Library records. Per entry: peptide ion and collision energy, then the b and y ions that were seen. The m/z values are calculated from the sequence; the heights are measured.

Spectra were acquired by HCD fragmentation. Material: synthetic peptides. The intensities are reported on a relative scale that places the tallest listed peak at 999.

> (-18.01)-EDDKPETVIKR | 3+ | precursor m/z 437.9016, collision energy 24
(175.1190,100) = y1;(208.6526,170) = y3++;(227.0663,40) = b2;(258.1868,150) = y4++;(303.2139,280) = y2;(308.7107,490) = y5++;(342.0932,30) = b3;(348.6454,20) = b6++
(373.2320,30) = y6++;(399.1692,70) = b7++;(416.2980,929) = y3;(421.7584,999) = y7++;(448.7034,10) = b8++;(470.1881,120) = b4;(485.8058,80) = y8++;(515.3664,230) = y4
(543.3193,40) = y9++;(567.2409,40) = b5;(600.8328,20) = y10++;(616.4141,120) = y5;(696.2835,250) = b6;(745.4567,20) = y6;(797.3312,220) = b7;(842.5094,10) = y7
(896.3996,80) = b8;(1009.4836,10) = b9

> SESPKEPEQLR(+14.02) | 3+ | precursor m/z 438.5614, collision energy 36
(189.1346,180) = y1;(217.0819,340) = b2;(302.2187,80) = y2;(304.1139,30) = b3;(328.6899,70) = y5++;(430.2773,220) = y3;(457.2587,50) = y7++;(505.7851,60) = y8++
(549.3011,30) = y9++;(559.3198,90) = y4;(656.3726,999) = y5;(658.3043,20) = b6;(785.4152,360) = y6;(913.5101,160) = y7

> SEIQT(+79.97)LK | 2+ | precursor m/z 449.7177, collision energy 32
(147.1128,200) = y1;(217.0819,999) = b2;(260.1969,210) = y2;(330.1660,40) = b3;(341.6804,50) = y5++;(441.2109,80) = y3;(569.2695,160) = y4;(682.3535,699) = y5
(811.3961,20) = y6

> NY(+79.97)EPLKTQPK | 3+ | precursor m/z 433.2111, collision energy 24
(147.1128,10) = y1;(244.1656,160) = y2;(301.1870,110) = y5++;(357.7291,40) = y6++;(358.0799,70) = b2;(372.2242,30) = y3;(406.2554,999) = y7++;(470.7767,170) = y8++
(473.2718,160) = y4;(487.1225,30) = b3;(584.1752,20) = b4;(592.2916,719) = y9++;(601.3668,90) = y5;(714.4509,20) = y6;(811.5036,50) = y7

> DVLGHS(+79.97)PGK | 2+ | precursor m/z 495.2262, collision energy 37
(147.1128,310) = y1;(204.1343,180) = y2;(215.1026,639) = b2;(301.1870,999) = y3;(303.1258,90) = y5++;(328.1867,30) = b3;(331.6365,160) = y6++;(385.2082,20) = b4
(388.1786,170) = y7++;(468.1854,120) = y4;(522.2671,50) = b5;(605.2443,60) = y5;(662.2657,360) = y6;(689.2654,20) = b6;(775.3499,180) = y7

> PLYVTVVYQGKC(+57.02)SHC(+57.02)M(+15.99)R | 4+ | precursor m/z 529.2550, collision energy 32
(175.1190,200) = y1;(211.1441,537) = b2;(374.2074,350) = b3;(433.6569,37) = y6++;(448.1865,125) = y10+++;(473.2758,325) = b4;(482.1850,112) = y3;(497.7044,37) = y7++
(526.2151,662) = y8++;(574.3235,350) = b5;(580.9374,37) = y14+++;(590.2444,262) = y9++;(619.2439,62) = y4;(635.2919,37) = y15+++;(671.7761,999) = y10++;(673.3920,275) = b6
(706.2759,62) = y5;(721.3103,549) = y11++;(770.8445,212) = y12++;(772.4603,125) = b7;(821.3683,587) = y13++;(866.3066,175) = y6;(870.9026,162) = y14++;(1051.4230,150) = y8

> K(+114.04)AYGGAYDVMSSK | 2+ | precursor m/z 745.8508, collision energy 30
(147.1128,70) = y1;(234.1448,90) = y2;(314.1823,440) = b2;(321.1768,250) = y3;(452.2173,270) = y4;(477.2456,480) = b3;(534.2671,70) = b4;(551.2858,220) = y5
(591.2885,40) = b5;(662.3256,60) = b6;(666.3127,140) = y6;(829.3760,150) = y7;(900.4131,70) = y8;(940.4159,80) = b8;(957.4346,200) = y9;(1014.4561,659) = y10
(1039.4844,90) = b9;(1170.5248,40) = b10;(1177.5194,999) = y11;(1248.5565,250) = y12

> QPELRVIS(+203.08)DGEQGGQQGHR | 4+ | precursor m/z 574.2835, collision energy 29
(175.1190,230) = y1;(185.1033,20) = y3++;(249.1326,30) = y4++;(312.1779,130) = y2;(313.1619,40) = y5++;(341.6726,190) = y6++;(369.1993,549) = y3;(370.1833,320) = y7++
(434.2126,220) = y8++;(497.2579,619) = y4;(498.7339,40) = y9++;(527.2447,380) = y10++;(584.7581,30) = y11++;(625.3165,190) = y5;(647.3242,20) = y16+++;(682.3380,350) = y6
(690.3384,30) = y17+++;(714.3542,30) = b11++;(739.3594,999) = y7;(867.4180,290) = y8

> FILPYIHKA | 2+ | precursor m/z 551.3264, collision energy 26
(218.1499,40) = y2;(261.1598,859) = b2;(355.2088,100) = y3;(364.7081,180) = y6++;(374.2438,120) = b3;(421.2502,350) = y7++;(468.2929,40) = y4;(477.7922,10) = y8++
(631.3562,50) = y5;(728.4090,999) = y6;(841.4930,529) = y7;(884.5029,20) = b7;(954.5771,30) = y8

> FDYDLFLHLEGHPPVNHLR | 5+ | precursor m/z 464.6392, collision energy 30
(175.1190,70) = y1;(213.1346,30) = y3++;(263.1026,140) = b2;(278.1645,70) = y7+++;(288.2030,50) = y2;(368.2166,250) = y6++;(416.7430,999) = y7++;(425.2619,40) = y3
(469.2531,230) = y12+++;(485.2725,10) = y8++;(506.9478,100) = y13+++;(513.7832,30) = y9++;(539.3049,90) = y4;(555.9706,110) = y14+++;(578.3045,60) = y10++;(593.6653,90) = y15+++
(632.0076,150) = y16+++;(634.8466,170) = y11++;(638.3733,60) = y5;(703.3760,240) = y12++;(735.4260,280) = y6;(759.9180,90) = y13++;(832.4788,360) = y7;(947.5078,20) = y16++
(1026.5592,30) = y9;(1155.6018,20) = y10

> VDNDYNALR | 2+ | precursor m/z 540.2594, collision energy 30
(175.1190,210) = y1;(215.1026,460) = b2;(288.2030,130) = y2;(329.1456,60) = b3;(359.2401,210) = y3;(433.2118,30) = y7++;(444.1725,100) = b4;(473.2831,480) = y4
(490.7253,10) = y8++;(636.3464,719) = y5;(751.3734,440) = y6;(865.4163,989) = y7;(980.4432,999) = y8

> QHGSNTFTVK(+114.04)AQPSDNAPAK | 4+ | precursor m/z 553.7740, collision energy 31
(147.1128,70) = y1;(218.1499,40) = y2;(266.1248,40) = b2;(313.1381,30) = b6++;(315.2027,260) = y3;(386.2398,80) = y4;(400.2009,470) = y8++;(410.1783,30) = b4
(437.1961,30) = b8++;(500.2827,110) = y5;(524.2212,80) = b5;(615.3097,220) = y6;(620.8177,240) = y11++;(625.2689,400) = b6;(670.3519,90) = y12++;(689.3277,40) = b19+++
(702.3417,260) = y7;(720.8757,170) = y13++;(772.3373,80) = b7;(794.4099,30) = y14++;(799.3945,999) = y8;(873.3849,50) = b8;(927.4531,80) = y9;(972.4534,90) = b9
(998.4902,140) = y10;(1240.6281,20) = y11